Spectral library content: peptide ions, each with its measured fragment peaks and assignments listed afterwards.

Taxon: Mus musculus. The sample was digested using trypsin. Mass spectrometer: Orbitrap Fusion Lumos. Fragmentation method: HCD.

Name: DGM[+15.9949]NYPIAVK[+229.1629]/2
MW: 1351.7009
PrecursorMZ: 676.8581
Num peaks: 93
124.039 1
136.076 4 imm Y
178.203 9
183.149 6 internal-PI-CO
187.144 2
197.092 2
198.087 1
205.064 2 internal-GM[+15.9949]
209.140 1
210.087 1
211.144 4 internal-PI
230.170 13 intact tag
238.082 1
240.098 1
250.118 2 internal-NY-CO
255.109 2
256.093 3 b3-CH4SO+
258.108 3
262.086 4 internal-M[+15.9949]N
268.129 2
278.113 2 internal-NY
282.181 7 internal-PIA
285.054 1
291.097 5
302.080 5 b3-H2O+
316.129 1
319.107 2 internal-GM[+15.9949]N
320.091 11 b3+
325.114 1
329.091 1
346.140 1
347.102 2
352.125 3
353.255 2
370.136 4 b4-CH4SO+
371.102 2
376.276 38 y1+
378.763 1 y5++
381.249 1 internal-PIAV
389.113 4
399.097 1
406.139 2 a4+
416.123 2 b4-H2O+
417.107 3 b4-NH3+
420.122 2
425.149 1 internal-M[+15.9949]NY
434.134 5 b4+
438.133 5
465.144 1
470.167 3
473.256 2
475.344 23 y2+
482.170 1 internal-GM[+15.9949]NY
487.194 1
488.178 4
498.162 4
504.334 1
505.204 2
505.318 3
507.316 3
515.189 2
516.173 6
533.199 7 b5-CH4SO+
534.165 2
546.381 41 y3+
552.176 4
569.203 1 a5+
579.186 1 b5-H2O+
580.171 2 b5-NH3+
597.197 5 b5+
599.390 1
602.298 1
635.375 3
659.465 13 y4+
669.449 2
738.507 2
749.366 2
750.401 5
755.513 1
756.517 100 y5+
804.485 1
848.435 1
863.484 2
875.412 2
880.496 1
919.580 5 y6+
964.533 4
977.475 1
1033.623 2 y7+
1123.583 1
1194.620 2
1195.616 2
1198.626 2
Chance of being right: 0.99

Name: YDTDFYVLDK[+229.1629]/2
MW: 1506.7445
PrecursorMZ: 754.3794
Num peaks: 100
120.081 22 imm F
136.076 65 imm Y
171.076 3
175.119 3
176.160 2
178.199 5
178.206 5
189.087 4 internal-DT-CO
199.071 7 internal-DT-H2O
207.113 3
215.139 7
217.082 18 internal-DT
230.170 33 intact tag
233.092 14
235.108 11 internal-DF-CO
235.144 7 internal-YV-CO
238.123 3
243.134 6
249.160 3
251.103 20 a2+
254.118 2
263.103 7 internal-DF
263.139 5 internal-YV
279.098 35 b2+
283.144 17 internal-FY-CO
299.139 4
311.139 11 internal-FY
313.244 2
314.098 13 internal-DTD-H2O
318.109 2
318.145 2
319.129 2
327.134 2
331.254 2
332.109 17 internal-DTD
334.140 2
335.124 2
346.140 3 internal-TDF-H2O
353.150 6
359.249 2 y1-NH3+
362.135 6 b3-H2O+
364.150 12 internal-TDF
369.145 2
375.273 2
376.276 94 y1+
380.145 7 b3+
381.144 9
397.140 4
410.208 2 internal-FYV
418.203 2
426.166 9 internal-DFY
433.172 3
442.161 2
449.167 2
450.151 4
451.183 3
461.167 3
474.275 1 y2-NH3+
477.161 8 b4-H2O+
479.178 7 internal-DTDF
481.208 2
482.192 4
491.303 56 y2+
495.172 12 b4+
498.187 1
499.219 2
501.287 1
527.213 3 internal-TDFY
546.263 2
549.219 3
579.209 3
595.205 2
596.235 5
597.219 5
604.387 100 y3+
613.214 7
614.246 5 a5+
624.230 4 b5-H2O+
642.240 5 b5+
658.237 1
659.348 1
660.350 2
692.578 3
692.829 4
702.452 2
703.455 74 y4+
730.384 3
787.293 2 b6-H2O+
859.427 3
860.429 3
866.518 51 y5+
923.100 2
988.469 6
989.471 9
1013.586 14 y6+
1101.553 2
1102.556 5
1128.613 6 y7+
1229.659 2 y8+
1265.616 3
Chance of being right: 0.99

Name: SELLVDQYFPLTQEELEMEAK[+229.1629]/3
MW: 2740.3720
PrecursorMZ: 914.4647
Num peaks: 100
120.081 9 imm F
136.076 9 imm Y
178.198 22
178.204 85
183.149 13 internal-PL-CO
187.071 5
189.087 7 a2+
199.071 4 b2-H2O+
199.181 8 internal-LL-CO
211.144 13 internal-PL
212.103 5 internal-TQ-H2O
213.087 6
213.160 5 internal-LV
215.139 12 internal-LT
217.082 42 b2+
227.175 8 internal-LL
230.113 16 internal-TQ
230.170 38 intact tag
233.095 6 internal-EM-CO
241.082 9 internal-EE-H2O
243.134 14 internal-EL
244.092 18 internal-DQ
258.109 6 internal-QE
259.093 6 internal-EE
261.090 9 internal-EM
264.134 5 internal-QY-CO
275.104 4
292.129 5 internal-QY
294.181 12 internal-PLT-H2O
312.155 9 b3-H2O+
312.192 13 internal-PLT
324.119 4
326.172 4
330.166 62 b3+
343.161 4 internal-VDQ
354.166 4 internal-EEL-H2O
359.156 5 internal-TQE
369.141 7 internal-QEE-H2O
370.125 6
372.176 8 internal-EEL
376.276 95 y1+
387.151 6 internal-QEE
407.156 12 internal-DQY
415.255 6 a4+
422.240 7
440.250 9 internal-PLTQ
443.250 24 b4+
445.154 4
447.313 100 y2+
471.171 4
473.329 11
475.343 7
488.197 5 internal-TQEE
489.359 6
524.308 5 b5-H2O+
542.318 5 b5+
545.297 4
551.284 4
554.225 4 internal-DQYF
558.344 8 y3-H2O+
569.292 15 internal-PLTQE
576.355 74 y3+
631.273 4
680.324 4
689.387 6 y4-H2O+
693.995 4
698.336 18 internal-PLTQEE
705.435 10
707.396 70 y4+
716.357 5
718.300 4
811.419 5
818.371 5
818.428 14 y5-H2O+
836.438 47 y5+
845.406 4
868.496 13
882.912 9
922.449 5
939.534 15
940.467 5
941.466 7
948.465 10 b8+
949.521 20 y6+
996.470 5
1050.568 5
1060.550 4 y7-H2O+
1067.592 13
1078.565 13 y7+
1095.532 5 b9+
1180.677 4
1189.591 5 y8-H2O+
1207.606 11 y8+
1237.699 8
1252.531 4
1318.646 5 y9-NH3+
1335.672 5 y9+
1436.717 5 y10+
1447.170 4
1647.849 6
Chance of being right: 0.99